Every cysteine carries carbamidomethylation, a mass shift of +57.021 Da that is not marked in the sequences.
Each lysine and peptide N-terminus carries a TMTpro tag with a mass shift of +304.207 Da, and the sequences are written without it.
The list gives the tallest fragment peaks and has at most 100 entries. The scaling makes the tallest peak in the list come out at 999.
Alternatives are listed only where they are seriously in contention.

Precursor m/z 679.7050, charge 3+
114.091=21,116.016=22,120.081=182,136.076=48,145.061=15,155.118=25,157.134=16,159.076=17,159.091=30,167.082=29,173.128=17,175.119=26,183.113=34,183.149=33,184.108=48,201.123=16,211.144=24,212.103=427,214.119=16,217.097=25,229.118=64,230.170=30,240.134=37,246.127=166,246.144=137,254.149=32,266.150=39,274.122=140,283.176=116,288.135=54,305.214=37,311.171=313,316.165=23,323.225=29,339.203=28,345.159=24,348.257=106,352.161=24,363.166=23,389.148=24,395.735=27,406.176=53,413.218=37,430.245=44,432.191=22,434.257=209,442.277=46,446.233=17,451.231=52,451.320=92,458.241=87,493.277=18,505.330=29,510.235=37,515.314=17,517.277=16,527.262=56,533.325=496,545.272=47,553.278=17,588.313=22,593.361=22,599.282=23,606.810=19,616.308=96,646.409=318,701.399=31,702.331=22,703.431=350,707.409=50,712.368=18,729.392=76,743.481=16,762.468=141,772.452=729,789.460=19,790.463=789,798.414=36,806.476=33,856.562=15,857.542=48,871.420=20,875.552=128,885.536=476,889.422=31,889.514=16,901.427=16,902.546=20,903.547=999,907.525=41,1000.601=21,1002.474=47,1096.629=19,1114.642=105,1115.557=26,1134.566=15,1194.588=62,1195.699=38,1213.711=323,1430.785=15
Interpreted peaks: imm. F = 120.081, GS internal = 145.061, SA internal = 159.076, SL-CO internal = 173.128, SL-H2O internal = 183.113, LP-CO internal = 183.149, PN-CO internal = 184.108, SL internal = 201.123, LP internal = 211.144, PN internal = 212.103, NV internal = 214.119, y2-NH3 = 229.118, LC-CO internal = 246.127, y2 = 246.144, LC internal = 274.122, tag ion = 305.214, PNV internal = 311.171, ALC internal = 345.159, y3-NH3 = 389.148, y3 = 406.176, SALC internal = 432.191, b1 = 434.257, PNVF internal = 458.241, a2 = 505.330, b2-H2O = 515.314, b2 = 533.325, PNVFS internal = 545.272, PNVFSA internal = 616.308, b3 = 646.409, b4 = 703.431, a5 = 762.468, b5-H2O = 772.452, b5 = 790.463, a6 = 875.552, b6-H2O = 885.536, b6 = 903.547, b7 = 1000.601, b8-H2O = 1096.629, b8 = 1114.642, y10 = 1134.566, b9-H2O = 1195.699, b9 = 1213.711, b11-NH3 = 1430.785
Possible sequences:
1) EVLGSLPNVFSALCLN (99%)
Modifications: only the fixed ones; Elemental formula: C85[13C]7H150N20[15N]2O27S; Calculated monoisotopic mass: 2036.0937 Da; Mass error: -0.3 ppm; Explained intensity: 79%; Bonds covered: 11 of 15; Specificity: one end was not made by the enzyme

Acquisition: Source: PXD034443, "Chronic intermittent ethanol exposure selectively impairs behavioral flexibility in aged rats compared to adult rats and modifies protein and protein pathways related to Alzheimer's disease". The analysed material came from Rattus norvegicus. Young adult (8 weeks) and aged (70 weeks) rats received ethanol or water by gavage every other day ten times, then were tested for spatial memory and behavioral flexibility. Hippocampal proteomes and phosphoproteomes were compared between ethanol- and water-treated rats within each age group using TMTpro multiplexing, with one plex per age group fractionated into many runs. Sample conditions: material: hippocampus; time: young adult (8 weeks old at start); tmt mix: ethanol gavage and water gavage rats; fraction: 19. Digest: trypsin. Instrument used: Q Exactive HF.